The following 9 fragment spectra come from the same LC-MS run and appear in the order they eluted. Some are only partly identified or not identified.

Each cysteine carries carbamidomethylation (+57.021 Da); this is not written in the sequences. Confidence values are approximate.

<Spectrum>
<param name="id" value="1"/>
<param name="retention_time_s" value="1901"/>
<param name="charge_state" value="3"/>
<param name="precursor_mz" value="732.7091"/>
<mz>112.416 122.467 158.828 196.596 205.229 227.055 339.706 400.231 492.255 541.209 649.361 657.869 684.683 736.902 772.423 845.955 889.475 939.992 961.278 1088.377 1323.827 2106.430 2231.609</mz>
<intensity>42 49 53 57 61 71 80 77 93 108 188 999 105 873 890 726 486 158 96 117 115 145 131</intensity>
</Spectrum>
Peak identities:
400.231	y3 +PQR
657.869	y12++
736.902	y14++ +SA
772.423	y15++ +A
845.955	y16++ +F
889.475	y17++ +S
939.992	y18++ +T
649.361	y12-NH3++
Match: ESTTSFASAPPRPAPGLEPQR (90%)
Share of listed intensity explained: 77% | Source protein: Elongin BC and Polycomb repressive complex 2-associated protein (EPOP, A6NHQ4) | Precursor neutral mass: 2195.105 Da

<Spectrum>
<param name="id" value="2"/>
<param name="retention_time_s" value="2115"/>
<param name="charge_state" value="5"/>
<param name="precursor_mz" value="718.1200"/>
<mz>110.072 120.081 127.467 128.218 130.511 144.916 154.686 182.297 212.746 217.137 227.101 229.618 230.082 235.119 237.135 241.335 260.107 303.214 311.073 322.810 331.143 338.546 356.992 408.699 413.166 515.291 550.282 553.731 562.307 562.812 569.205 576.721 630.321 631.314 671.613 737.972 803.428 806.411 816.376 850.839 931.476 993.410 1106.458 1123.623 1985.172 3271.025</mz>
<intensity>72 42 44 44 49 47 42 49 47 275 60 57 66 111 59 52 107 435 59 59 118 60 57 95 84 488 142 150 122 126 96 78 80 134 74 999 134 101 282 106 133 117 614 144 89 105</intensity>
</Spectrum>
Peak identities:
303.214	y2 +KR
515.291	y4 +PD
630.321	y5 +D
816.376	y7 +GE
408.699	y7++
850.839	y15++
993.410	y18++ +DAV
1106.458	y20++ +PE
737.972	y20+++
550.282	b5
803.428	b8 +PGV
931.476	b9 +Q
631.314	b12++ +MQA
217.137	a2
227.101	internal PE
235.119	internal PH
237.135	internal VH
260.107	internal QM
331.143	internal MQA
413.166	internal PEDA
110.072	Imm-H
Match: MLPHAPGVQMQAIPEDAVHEDSGDEDGEDPDKR selected as M+1 (75%); MLPHAPGVQMQ[+0.9840]AIPEDAVHEDSGDEDGEDPDKR (15%)
The extra dalton could be deamidation or an isotope peak.
Source protein: Histone deacetylase 2 (HDAC2, Q92769) | Precursor neutral mass: 3585.564 Da (M+1 peak)

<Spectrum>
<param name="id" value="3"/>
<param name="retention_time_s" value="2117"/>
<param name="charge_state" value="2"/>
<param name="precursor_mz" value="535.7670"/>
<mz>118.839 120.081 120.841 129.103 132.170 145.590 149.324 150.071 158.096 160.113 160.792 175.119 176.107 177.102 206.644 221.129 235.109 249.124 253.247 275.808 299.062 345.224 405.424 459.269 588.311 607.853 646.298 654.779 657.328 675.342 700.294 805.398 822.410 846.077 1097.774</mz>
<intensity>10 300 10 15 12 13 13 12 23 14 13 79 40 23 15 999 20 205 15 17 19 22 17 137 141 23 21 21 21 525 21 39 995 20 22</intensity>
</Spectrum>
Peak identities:
175.119	y1 +R
345.224	y3 +GL
459.269	y4 +N
588.311	y5 +E
675.342	y6 +S
822.410	y7 +F
249.124	b2 +TF
158.096	y1-NH3
657.328	y6-H2O
221.129	a2
235.109	internal FS
120.081	Imm-F
Match: TFFSENGLR (99%)
Share of listed intensity explained: 89% | Precursor neutral mass: 1069.519 Da

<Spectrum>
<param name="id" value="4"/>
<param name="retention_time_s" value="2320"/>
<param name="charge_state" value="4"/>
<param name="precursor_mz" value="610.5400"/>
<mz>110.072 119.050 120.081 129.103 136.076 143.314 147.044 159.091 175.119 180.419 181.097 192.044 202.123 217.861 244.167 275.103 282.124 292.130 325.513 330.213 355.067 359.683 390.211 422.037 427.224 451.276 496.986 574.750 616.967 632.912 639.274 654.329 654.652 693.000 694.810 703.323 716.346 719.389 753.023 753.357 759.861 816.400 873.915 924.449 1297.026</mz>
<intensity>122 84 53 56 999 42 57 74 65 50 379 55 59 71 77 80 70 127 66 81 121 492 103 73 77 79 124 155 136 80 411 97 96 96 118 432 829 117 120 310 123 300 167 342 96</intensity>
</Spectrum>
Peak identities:
175.119	y1 +R
390.211	y3 +QS
359.683	y6++ +GRD
574.750	y10++
639.274	y11++ +E
703.323	y12++ +K
759.861	y13++ +L
816.400	y14++ +L
873.915	y15++ +D
924.449	y16++ +T
654.329	y17+++ +I
716.346	y19+++ +AD
292.130	b2 +YQ
694.810	y12-NH3++
275.103	b2-NH3
136.076	Imm-Y
Match: YQADITDLLKEGEEDGRDQSR selected as M+1 (90%)
Share of listed intensity explained: 62% | Source protein: Metastasis-associated protein MTA1 (MTA1, Q13330) | Precursor neutral mass: 2438.131 Da (M+1 peak)

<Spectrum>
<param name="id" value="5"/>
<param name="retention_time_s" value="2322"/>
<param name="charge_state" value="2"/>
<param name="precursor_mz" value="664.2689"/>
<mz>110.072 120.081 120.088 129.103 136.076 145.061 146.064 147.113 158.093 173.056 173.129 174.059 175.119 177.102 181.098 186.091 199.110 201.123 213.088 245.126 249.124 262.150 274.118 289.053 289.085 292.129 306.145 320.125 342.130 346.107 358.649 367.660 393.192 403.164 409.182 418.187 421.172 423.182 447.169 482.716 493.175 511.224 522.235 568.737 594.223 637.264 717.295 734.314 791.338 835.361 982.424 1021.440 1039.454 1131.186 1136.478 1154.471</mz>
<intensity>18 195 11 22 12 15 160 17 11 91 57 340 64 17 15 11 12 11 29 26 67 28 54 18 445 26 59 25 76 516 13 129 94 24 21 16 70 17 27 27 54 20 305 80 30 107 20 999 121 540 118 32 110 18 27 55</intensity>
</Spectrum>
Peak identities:
175.119	y1 +R
262.150	y2 +S
393.192	y3 +M
522.235	y4 +E
637.264	y5 +D
734.314	y6 +P
367.660	y6++
835.361	y7 +T
418.187	y7++
982.424	y8 +F
1039.454	y9 +G
158.093	y1-NH3
245.126	y2-NH3
717.295	y6-NH3
409.182	y7-H2O++
482.716	y8-H2O++
1021.440	y9-H2O
511.224	y9-H2O++
1136.478	y10-NH3
568.737	y10-NH3++
213.088	internal PD
249.124	internal FT
306.145	internal GFT
342.130	internal PDE
120.081	Imm-F
Match: [+43.0058]-MNGFTPDEMSR (90%)
Share of listed intensity explained: 58% | Source protein: Histone deacetylase complex subunit SAP30 (SAP30, O75446) | Precursor neutral mass: 1326.523 Da

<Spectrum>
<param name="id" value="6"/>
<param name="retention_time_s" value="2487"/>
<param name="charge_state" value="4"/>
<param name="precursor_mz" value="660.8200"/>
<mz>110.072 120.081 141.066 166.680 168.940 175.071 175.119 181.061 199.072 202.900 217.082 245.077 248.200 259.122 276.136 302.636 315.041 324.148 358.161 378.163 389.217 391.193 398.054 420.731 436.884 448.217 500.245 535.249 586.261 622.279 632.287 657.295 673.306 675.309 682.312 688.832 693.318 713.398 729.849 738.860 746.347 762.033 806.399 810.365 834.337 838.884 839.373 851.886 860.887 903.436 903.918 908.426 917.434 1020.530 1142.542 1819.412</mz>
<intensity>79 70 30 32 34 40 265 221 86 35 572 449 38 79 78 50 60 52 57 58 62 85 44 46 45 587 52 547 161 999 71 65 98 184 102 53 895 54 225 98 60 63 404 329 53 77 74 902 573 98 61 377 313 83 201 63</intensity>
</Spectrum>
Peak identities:
175.119	y1 +R
391.193	y3 +TD
448.217	y4 +G
535.249	y5 +S
622.279	y6 +S
693.318	y7 +A
806.399	y8 +L
1020.530	y10 +TI
245.077	b2 +DE
358.161	b3 +I
1142.542	b9
688.832	b11++ +PH
810.365	b13++ +NE
860.887	b14++ +T
917.434	b15++ +I
259.122	y5-H2O++
302.636	y6-H2O++
675.309	y7-H2O
851.886	b14-H2O++
908.426	b15-H2O++
217.082	a2
175.071	internal SS
276.136	internal FQ
324.148	internal HW
389.217	internal IFQ
110.072	Imm-H
120.081	Imm-F
Match: DEIFQVHWSPHNETILASSGTDR selected as M+1 (90%)
Share of listed intensity explained: 79% | Source protein: Histone-binding protein RBBP7 (RBBP7, Q16576) | Precursor neutral mass: 2639.251 Da (M+1 peak)

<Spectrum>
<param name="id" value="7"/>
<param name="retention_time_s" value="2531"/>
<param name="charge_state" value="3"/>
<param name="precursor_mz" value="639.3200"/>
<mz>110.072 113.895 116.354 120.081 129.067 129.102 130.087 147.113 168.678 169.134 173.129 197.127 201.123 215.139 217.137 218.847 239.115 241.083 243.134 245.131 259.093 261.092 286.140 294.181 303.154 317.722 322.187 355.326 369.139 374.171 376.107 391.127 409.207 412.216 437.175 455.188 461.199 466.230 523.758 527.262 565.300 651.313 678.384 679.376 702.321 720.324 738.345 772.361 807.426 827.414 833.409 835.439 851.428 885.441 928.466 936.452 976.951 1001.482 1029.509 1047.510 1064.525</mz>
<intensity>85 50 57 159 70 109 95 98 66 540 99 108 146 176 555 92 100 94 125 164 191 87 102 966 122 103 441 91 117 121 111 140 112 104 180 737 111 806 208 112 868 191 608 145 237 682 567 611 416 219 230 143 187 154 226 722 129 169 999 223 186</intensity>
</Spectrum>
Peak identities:
147.113	y1 +K
294.181	y2 +F
409.207	y3 +D
466.230	y4 +G
565.300	y5 +V
678.384	y6 +I
807.426	y7 +E
1064.525	y9 +QE
455.188	b4
651.313	b6 +PV
738.345	b7 +S
851.428	b8 +I
129.102	y1-H2O
130.087	y1-NH3
1047.510	y9-NH3
523.758	y9-H2O++
437.175	b4-H2O
720.324	b7-H2O
833.409	b8-H2O
169.134	internal PV-CO
173.129	internal SI-CO
197.127	internal PV
201.123	internal SI
215.139	internal EI-CO
239.115	internal HT
241.083	internal EE-H2O
243.134	internal EI
259.093	internal EE
110.072	Imm-H
120.081	Imm-F
Match: ESHTPVSIQEEIVGDFK selected as M+1 (90%)
Share of listed intensity explained: 59% | Source protein: Nucleosome-remodeling factor subunit BPTF (BPTF, Q12830) | Precursor neutral mass: 1914.938 Da (M+1 peak)

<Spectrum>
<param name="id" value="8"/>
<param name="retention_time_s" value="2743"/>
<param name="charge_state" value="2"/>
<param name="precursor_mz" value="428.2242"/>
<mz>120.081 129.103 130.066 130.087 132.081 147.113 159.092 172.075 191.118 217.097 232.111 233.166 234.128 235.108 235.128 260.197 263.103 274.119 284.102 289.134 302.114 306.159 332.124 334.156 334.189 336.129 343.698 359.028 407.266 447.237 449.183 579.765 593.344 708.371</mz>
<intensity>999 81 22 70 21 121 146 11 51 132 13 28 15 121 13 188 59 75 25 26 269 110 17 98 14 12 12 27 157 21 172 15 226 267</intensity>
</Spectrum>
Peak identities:
147.113	y1 +K
260.197	y2 +I
407.266	y3 +F
593.344	y4 +W
708.371	y5 +D
263.103	b2 +FD
449.183	b3 +W
129.103	y1-H2O
130.087	y1-NH3
235.108	a2
274.119	internal DW-CO
302.114	internal DW
306.159	internal WF-CO
334.156	internal WF
447.237	internal WFI
120.081	Imm-F
159.092	Imm-W
Match: FDWFIK (50%); FDWFLK (50%)
Leucine and isoleucine cannot be told apart here.
Precursor neutral mass: 854.434 Da

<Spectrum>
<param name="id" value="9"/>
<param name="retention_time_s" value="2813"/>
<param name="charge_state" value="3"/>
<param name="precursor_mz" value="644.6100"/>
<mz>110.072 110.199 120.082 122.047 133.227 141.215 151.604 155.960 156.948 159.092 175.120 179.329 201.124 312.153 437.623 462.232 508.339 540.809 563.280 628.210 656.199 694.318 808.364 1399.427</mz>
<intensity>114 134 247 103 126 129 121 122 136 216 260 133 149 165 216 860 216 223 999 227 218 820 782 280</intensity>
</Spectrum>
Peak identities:
175.120	y1 +R
462.232	y4 +SAE
563.280	y5 +T
694.318	y6 +M
808.364	y7 +N
120.082	Imm-F
159.092	Imm-W
Match: WSFQMSDLENMTSAER (90%)
Share of listed intensity explained: 60% | Source protein: AT-rich interactive domain-containing protein 4B (ARID4B, Q4LE39) | Precursor neutral mass: 1930.808 Da

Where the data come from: The sample was taken from Homo sapiens. Peptides were generated by digestion with trypsin. Precursor fragmentation: HCD.